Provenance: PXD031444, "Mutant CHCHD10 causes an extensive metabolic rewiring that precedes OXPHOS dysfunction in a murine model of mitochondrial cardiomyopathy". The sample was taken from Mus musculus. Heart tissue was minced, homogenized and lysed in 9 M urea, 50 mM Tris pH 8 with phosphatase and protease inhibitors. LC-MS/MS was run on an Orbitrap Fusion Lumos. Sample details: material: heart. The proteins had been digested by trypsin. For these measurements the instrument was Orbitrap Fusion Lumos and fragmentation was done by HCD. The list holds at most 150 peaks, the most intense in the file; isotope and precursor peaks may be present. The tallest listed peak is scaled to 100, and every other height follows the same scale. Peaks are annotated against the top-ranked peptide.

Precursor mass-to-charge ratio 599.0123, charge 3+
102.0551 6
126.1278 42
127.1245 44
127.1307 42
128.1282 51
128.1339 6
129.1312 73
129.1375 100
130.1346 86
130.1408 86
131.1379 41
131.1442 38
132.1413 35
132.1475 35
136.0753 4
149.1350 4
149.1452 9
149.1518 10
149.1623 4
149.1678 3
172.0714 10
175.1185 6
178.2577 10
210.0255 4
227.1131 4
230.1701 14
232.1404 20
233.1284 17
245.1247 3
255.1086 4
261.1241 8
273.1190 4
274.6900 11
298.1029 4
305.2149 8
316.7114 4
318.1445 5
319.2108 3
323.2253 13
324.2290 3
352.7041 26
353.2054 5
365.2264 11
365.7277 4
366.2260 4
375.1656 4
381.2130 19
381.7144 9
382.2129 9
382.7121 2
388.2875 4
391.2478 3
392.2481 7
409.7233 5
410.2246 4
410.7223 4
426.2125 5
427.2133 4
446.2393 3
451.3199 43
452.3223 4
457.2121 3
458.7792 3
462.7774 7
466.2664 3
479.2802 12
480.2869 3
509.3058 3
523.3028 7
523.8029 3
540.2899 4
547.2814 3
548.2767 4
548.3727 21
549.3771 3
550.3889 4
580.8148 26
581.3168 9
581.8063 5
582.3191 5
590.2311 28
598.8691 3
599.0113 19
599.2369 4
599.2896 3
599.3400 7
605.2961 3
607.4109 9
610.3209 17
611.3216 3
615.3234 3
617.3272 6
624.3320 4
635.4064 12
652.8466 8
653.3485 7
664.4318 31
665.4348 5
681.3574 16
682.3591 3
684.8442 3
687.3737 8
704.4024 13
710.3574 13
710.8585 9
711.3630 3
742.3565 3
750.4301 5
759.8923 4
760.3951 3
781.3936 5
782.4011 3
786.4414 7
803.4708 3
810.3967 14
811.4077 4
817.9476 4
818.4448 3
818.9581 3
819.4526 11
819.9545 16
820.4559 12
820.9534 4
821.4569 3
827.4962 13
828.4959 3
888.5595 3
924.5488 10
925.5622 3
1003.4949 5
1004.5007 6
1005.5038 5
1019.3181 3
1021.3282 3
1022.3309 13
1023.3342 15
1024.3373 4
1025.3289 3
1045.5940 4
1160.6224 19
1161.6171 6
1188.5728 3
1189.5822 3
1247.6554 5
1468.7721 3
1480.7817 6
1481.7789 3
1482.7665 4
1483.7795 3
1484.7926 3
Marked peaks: [(451.3199, "y1"), (548.3727, "y2"), (274.6900, "y2++"), (635.4064, "y3"), (750.4301, "y4"), (704.4024, "b4"), (352.7041, "b4++"), (803.4708, "b5"), (458.7792, "b6++"), (1045.5940, "b7"), (523.3028, "b7++"), (1160.6224, "b8"), (580.8148, "b8++"), (1247.6554, "b9"), (624.3320, "b9++"), (687.3737, "b4-NH3"), (786.4414, "b5-NH3"), (615.3234, "b9-H2O++"), (599.0113, "precursor+++"), (102.0551, "immonium E"), (305.2149, "intact tag"), (126.1278, "reporter"), (127.1245, "reporter"), (127.1307, "reporter"), (128.1282, "reporter"), (128.1339, "reporter"), (129.1312, "reporter"), (129.1375, "reporter"), (130.1346, "reporter"), (130.1408, "reporter"), (131.1379, "reporter"), (131.1442, "reporter"), (132.1413, "reporter"), (132.1475, "reporter"), (353.2054, "b4++ 13C"), (452.3223, "y1 13C"), (523.8029, "b7++ 13C"), (549.3771, "y2 13C"), (581.3168, "b8++ 13C"), (599.3400, "precursor+++ 13C"), (1161.6171, "b8 13C")]
Putative IDs:
  [TMTpro]-RAGDVLEDSPK[TMTpro] | firm
PTMs: a TMTpro tag on the N-terminus and a TMTpro tag on K11; Theoretical neutral mass: 1794.0133 Da; Error: +1.0 ppm; Intensity explained: 58%; Bond coverage: 7 of 10; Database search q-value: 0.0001; Taxon: Mus musculus; Order not shown by the fragments: R1-D4